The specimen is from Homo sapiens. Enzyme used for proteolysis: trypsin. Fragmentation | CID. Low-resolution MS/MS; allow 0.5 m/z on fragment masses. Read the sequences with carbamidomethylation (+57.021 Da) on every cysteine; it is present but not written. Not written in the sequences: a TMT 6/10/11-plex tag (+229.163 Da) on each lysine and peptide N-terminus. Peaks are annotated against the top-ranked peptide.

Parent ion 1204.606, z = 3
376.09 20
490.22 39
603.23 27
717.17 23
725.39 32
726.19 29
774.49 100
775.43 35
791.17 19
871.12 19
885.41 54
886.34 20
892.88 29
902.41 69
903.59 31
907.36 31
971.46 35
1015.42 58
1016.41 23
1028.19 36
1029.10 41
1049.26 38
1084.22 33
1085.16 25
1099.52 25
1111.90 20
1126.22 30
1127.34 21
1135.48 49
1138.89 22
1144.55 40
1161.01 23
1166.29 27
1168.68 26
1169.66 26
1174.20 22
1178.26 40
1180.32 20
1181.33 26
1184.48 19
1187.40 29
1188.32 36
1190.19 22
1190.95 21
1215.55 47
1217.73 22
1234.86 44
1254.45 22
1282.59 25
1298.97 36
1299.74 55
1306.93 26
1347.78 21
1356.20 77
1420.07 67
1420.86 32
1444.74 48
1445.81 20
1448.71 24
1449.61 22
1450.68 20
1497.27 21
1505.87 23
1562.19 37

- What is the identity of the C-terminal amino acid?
  The residue is lysine (K).

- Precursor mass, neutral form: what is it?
  It is 3610.796 Da, since (m/z − 1.00728) × 3 gives that value.

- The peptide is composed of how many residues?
  Number of residues: 27.

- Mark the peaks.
  376.09 [y1] | 490.22 [y2] | 603.23 [y3] | 725.39 [b10(2+)] | 774.49 [y5] | 775.43 [y5 M+1] | 791.17 [b5] | 885.41 [y6-17] | 886.34 [y6-17 M+1] | 902.41 [y6] | 903.59 [y6 M+1] | 907.36 [b13(2+)] | 971.46 [b14(2+)] | 1015.42 [y7] | 1016.41 [y7 M+1] | 1028.19 [b15(2+)] | 1049.26 [b7] | 1135.48 [b17(2+)] | 1144.55 [y8] | 1190.19 [b18-18(2+)] | 1215.55 [y9] | 1217.73 [y19(2+)] | 1234.86 [b19(2+)] | 1282.59 [y20(2+)] | 1298.97 [b20(2+)] | 1420.07 [b22(2+)] | 1444.74 [y11] | 1445.81 [y11 M+1] | 1562.19 [b25(2+)]

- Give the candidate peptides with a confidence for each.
  NSCISEEERDAYEELLTQAEIQGNINK, probability 0.99

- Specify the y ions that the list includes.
  y1, y2, y3, y5, y6, y7, y8, y9, y11, y19 and y20.

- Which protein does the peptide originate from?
  Ras GTPase-activating-like protein IQGAP2 (IQGAP2, Q13576), residues 274 to 300.